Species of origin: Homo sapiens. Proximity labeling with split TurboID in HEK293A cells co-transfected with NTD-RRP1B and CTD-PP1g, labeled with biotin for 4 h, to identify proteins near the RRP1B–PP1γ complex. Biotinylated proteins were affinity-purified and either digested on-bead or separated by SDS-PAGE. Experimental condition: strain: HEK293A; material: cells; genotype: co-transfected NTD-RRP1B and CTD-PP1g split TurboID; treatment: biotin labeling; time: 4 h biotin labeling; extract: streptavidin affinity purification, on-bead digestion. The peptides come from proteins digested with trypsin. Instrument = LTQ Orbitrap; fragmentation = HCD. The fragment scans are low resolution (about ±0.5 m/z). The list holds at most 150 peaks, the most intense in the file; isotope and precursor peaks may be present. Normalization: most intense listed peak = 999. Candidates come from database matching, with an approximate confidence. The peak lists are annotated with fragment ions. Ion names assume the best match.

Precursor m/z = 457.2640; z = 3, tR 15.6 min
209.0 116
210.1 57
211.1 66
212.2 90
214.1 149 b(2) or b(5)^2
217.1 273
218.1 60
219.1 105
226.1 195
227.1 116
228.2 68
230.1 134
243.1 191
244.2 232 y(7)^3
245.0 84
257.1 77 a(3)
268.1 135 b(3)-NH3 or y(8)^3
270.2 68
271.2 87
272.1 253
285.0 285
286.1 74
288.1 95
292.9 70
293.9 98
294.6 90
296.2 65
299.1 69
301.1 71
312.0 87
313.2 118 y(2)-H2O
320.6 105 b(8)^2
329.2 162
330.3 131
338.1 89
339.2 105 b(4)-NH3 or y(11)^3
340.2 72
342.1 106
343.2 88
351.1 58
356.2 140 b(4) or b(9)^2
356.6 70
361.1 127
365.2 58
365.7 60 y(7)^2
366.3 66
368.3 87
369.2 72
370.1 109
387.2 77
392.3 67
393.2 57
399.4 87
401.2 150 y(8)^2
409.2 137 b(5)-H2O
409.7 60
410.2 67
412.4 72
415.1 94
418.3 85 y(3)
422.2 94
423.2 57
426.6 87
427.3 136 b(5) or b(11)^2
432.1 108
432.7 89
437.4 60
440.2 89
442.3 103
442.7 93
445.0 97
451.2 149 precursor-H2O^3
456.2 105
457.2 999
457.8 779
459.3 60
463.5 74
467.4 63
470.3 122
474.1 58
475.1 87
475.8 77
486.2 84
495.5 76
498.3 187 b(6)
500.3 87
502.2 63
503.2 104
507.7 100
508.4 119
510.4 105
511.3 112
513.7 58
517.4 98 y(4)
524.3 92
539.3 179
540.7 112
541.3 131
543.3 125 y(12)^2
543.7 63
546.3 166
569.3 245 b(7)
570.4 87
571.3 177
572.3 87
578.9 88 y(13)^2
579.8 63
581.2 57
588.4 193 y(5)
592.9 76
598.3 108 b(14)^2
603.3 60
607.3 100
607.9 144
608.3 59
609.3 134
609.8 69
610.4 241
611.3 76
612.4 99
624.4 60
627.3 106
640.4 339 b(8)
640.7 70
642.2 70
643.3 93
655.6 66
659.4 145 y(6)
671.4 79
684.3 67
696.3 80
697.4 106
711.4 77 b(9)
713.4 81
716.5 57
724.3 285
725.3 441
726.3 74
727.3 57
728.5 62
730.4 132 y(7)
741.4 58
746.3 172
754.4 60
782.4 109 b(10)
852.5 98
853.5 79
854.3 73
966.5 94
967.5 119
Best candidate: GRAAAAAAAAAVSRR
Probability: 0.99
Precursor error: +0.2 ppm | From protein: E3 ubiquitin-protein ligase ZFP91 (ZFP91, Q96JP5) | Residues: 57-71 | Species: Homo sapiens